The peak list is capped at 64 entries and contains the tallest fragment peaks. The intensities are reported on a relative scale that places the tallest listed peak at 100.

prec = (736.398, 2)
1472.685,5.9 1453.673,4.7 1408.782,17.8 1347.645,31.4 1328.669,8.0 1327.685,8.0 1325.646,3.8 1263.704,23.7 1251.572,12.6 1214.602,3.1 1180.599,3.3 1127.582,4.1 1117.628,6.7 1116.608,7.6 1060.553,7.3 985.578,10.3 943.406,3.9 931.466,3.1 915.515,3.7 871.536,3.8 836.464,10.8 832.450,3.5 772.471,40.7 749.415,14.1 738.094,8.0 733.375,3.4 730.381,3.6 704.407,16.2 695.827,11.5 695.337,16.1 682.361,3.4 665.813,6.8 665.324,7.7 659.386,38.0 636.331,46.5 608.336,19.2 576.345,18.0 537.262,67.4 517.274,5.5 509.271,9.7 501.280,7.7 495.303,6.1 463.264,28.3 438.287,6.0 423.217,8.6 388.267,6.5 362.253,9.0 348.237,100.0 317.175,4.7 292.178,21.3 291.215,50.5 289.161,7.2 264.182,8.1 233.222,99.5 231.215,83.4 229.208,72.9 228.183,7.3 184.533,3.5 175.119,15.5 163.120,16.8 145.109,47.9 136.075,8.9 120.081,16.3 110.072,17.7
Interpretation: (+144.10)-FMNVLM(+15.99)IDGK(+144.10)
Confidence in the match: near certain
Modifications: an iTRAQ 4-plex tag on the N-terminus, oxidation on M6 and an iTRAQ 4-plex tag on K10
Molecular formula: C60[13C]6H110N14[15N]2O17S2
Calculated mass: 1470.7818 Da
Cleavages seen: 9 of 9
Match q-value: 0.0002
Neutral mass: 1470.781 Da
Order not shown by the fragments: none
Interpreted peaks:
mz,ion
120.081,F immonium
145.109,intact tag
264.182,a1+
291.215,y1+
292.178,b1+
348.237,y2+
423.217,b2+
463.264,y3+
509.271,a3+
537.262,b3+
576.345,y4+
608.336,a4+
636.331,b4+
659.386,y5-CH4SO+
749.415,b5+
772.471,y6-CH4SO+
832.450,b6-CH4SO+
836.464,y6+
871.536,y7-CH4SO+
985.578,y8-CH4SO+

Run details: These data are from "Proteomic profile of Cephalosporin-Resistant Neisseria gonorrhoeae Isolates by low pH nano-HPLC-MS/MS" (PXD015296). Species: Neisseria gonorrhoeae. Recorded for this sample: material: cells; medium: GC agar; time: 20 h growth; extract: whole-cell lysate, tryptic peptides; itraq channels: reference strain ATCC 49226 (114) and three cephalosporin-resistant clinical isolates (115, 116, 117). Digestion was done with trypsin. The instrument used was Q Exactive.